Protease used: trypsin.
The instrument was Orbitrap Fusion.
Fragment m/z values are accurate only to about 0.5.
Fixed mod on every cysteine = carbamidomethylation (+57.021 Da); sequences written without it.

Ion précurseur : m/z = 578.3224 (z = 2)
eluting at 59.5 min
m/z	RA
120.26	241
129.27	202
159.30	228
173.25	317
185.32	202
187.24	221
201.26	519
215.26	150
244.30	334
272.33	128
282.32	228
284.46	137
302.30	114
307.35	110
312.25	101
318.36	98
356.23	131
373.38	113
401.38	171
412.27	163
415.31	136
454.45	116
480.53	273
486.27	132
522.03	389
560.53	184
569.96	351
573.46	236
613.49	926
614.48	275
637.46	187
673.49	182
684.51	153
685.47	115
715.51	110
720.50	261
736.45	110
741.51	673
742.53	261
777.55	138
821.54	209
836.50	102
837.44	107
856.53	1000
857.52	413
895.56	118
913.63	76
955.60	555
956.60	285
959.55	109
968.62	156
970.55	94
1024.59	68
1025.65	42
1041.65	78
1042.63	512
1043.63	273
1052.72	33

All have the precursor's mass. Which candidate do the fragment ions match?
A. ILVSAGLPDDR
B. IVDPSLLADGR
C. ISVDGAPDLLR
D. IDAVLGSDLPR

C: ISVDGAPDLLR. For the b and y ions, the match counts are 3 for A, 2 for B, 11 for C and 4 for D.

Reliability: secure
Interpreted peaks:
mz,ion
856.53,y8
613.49,y5
741.51,y7
955.60,y9
201.26,b2
1042.63,y10
857.52,y8 isotope
522.03,y10 2+
173.25,a2
956.60,y9 isotope
614.48,y5 isotope
1043.63,y10 isotope
742.53,y7 isotope
282.32,b3-H2O
401.38,y3
684.51,y6
415.31,b4
272.33,a3
307.35,y5 2+
1024.59,y10-H2O